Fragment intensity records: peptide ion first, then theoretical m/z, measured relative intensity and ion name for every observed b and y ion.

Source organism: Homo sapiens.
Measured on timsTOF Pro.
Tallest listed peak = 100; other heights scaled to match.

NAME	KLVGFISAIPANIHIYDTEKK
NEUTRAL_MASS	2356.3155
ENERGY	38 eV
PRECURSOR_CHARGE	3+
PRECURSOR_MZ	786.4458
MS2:
275.208 | 97 = y2
341.255 | 47 = b3
398.276 | 29 = b4
404.250 | 19 = y3
505.298 | 52 = y4
517.269 | 53 = y8^2
545.345 | 97 = b5
573.811 | 62 = y9^2
620.325 | 35 = y5
630.833 | 75 = y10^2
658.429 | 70 = b6
666.351 | 33 = y11^2
714.878 | 100 = y12^2
731.432 | 37 = b14^2
745.461 | 31 = b7
771.420 | 33 = y13^2
783.388 | 66 = y6
787.974 | 33 = b15^2
806.938 | 45 = y14^2
816.498 | 19 = b8
850.454 | 36 = y15^2
869.506 | 68 = b16^2
896.472 | 80 = y7
906.996 | 47 = y16^2
927.020 | 45 = b17^2
929.582 | 67 = b9
977.543 | 31 = b18^2
980.531 | 39 = y17^2
1009.041 | 20 = y18^2
1033.531 | 9 = y8
1042.065 | 48 = b19^2
1058.575 | 36 = y19^2
1097.672 | 40 = b11
1106.112 | 31 = b20^2
1115.118 | 40 = y20^2
1146.615 | 28 = y9
1211.715 | 19 = b12
1428.748 | 10 = y12

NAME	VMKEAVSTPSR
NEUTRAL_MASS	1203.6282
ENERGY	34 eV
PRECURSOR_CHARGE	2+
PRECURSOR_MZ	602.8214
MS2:
359.204 | 100 = y3
359.211 | 59 = b3
488.254 | 42 = b4
717.389 | 11 = y7
846.432 | 81 = y8
846.439 | 76 = b8
1030.524 | 37 = b10

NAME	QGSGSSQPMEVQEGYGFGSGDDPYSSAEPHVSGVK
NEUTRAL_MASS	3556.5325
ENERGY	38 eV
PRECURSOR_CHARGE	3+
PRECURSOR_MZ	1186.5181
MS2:
273.119 | 75 = b3
390.235 | 84 = y4
504.205 | 81 = b6
549.283 | 31 = y11^2
630.815 | 14 = y12^2
632.263 | 50 = b7
679.341 | 100 = y13^2
723.415 | 65 = y7
729.316 | 56 = b8
736.854 | 70 = y14^2
852.457 | 55 = y8
860.357 | 32 = b9
923.495 | 32 = y9
968.440 | 36 = y19^2
996.950 | 36 = y20^2
1010.527 | 14 = y10
1088.468 | 95 = b11
1106.993 | 41 = y22^2
1171.514 | 46 = y23^2
1349.599 | 15 = y26^2
1463.645 | 76 = y28^2
1571.191 | 38 = y30^2

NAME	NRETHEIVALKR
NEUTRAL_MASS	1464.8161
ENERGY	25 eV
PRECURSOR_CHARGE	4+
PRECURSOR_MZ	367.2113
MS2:
271.151 | 52 = b2
293.705 | 42 = y5^2
303.214 | 100 = y2
319.654 | 66 = b5^2
384.175 | 62 = b6^2
400.194 | 39 = b3
416.298 | 55 = y3
440.717 | 42 = b7^2
487.335 | 77 = y4
501.242 | 41 = b4
525.770 | 27 = b9^2
586.404 | 47 = y5
638.300 | 46 = b5
699.488 | 6 = y6
767.343 | 50 = b6
880.427 | 19 = b7

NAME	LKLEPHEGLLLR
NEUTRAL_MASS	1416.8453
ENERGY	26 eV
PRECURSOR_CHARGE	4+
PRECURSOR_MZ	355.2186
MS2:
242.186 | 25 = b2
288.203 | 100 = y2
355.270 | 11 = b3
401.287 | 46 = y3
484.313 | 31 = b4
514.371 | 25 = y4
571.393 | 5 = y5
700.435 | 33 = y6
718.425 | 22 = b6
847.467 | 11 = b7
904.489 | 5 = b8
934.547 | 12 = y8

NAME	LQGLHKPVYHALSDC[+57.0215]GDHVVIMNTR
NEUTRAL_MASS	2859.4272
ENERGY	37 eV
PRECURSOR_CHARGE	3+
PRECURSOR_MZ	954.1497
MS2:
521.250 | 75 = y4
587.330 | 26 = b10^2
622.849 | 100 = b11^2
634.334 | 20 = y5
677.409 | 53 = b6
722.907 | 34 = b13^2
733.403 | 9 = y6
860.435 | 75 = b15^2
1064.523 | 10 = b19^2
1092.520 | 19 = y19^2
1225.097 | 43 = y21^2

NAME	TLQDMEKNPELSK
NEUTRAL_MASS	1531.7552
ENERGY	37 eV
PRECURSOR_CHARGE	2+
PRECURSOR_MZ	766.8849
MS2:
215.139 | 51 = b2
234.145 | 79 = y2
343.198 | 24 = b3
347.229 | 48 = y3
458.225 | 24 = b4
476.271 | 29 = y4
573.324 | 100 = y5
589.265 | 11 = b5
687.367 | 59 = y6
718.308 | 13 = b6
815.462 | 62 = y7
846.403 | 49 = b7
944.505 | 13 = y8
960.445 | 80 = b8
1075.545 | 66 = y9
1186.541 | 12 = b10
1190.572 | 30 = y10
1299.625 | 24 = b11
1318.631 | 40 = y11

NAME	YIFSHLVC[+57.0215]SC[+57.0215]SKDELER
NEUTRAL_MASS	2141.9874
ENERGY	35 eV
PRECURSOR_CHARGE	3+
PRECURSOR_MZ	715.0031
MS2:
511.255 | 54 = b4
546.288 | 71 = y4
562.256 | 70 = y9^2
634.284 | 88 = b10^2
648.314 | 35 = b5
677.800 | 39 = b11^2
691.806 | 100 = y11^2
748.348 | 72 = y12^2
816.877 | 24 = y13^2
933.927 | 90 = y15^2

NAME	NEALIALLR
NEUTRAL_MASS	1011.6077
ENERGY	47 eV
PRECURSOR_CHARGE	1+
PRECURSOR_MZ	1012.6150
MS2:
244.093 | 100 = b2
288.203 | 14 = y2
315.130 | 30 = b3
428.214 | 44 = b4
541.298 | 48 = b5
585.408 | 28 = y5
612.335 | 40 = b6
725.419 | 54 = b7
769.529 | 60 = y7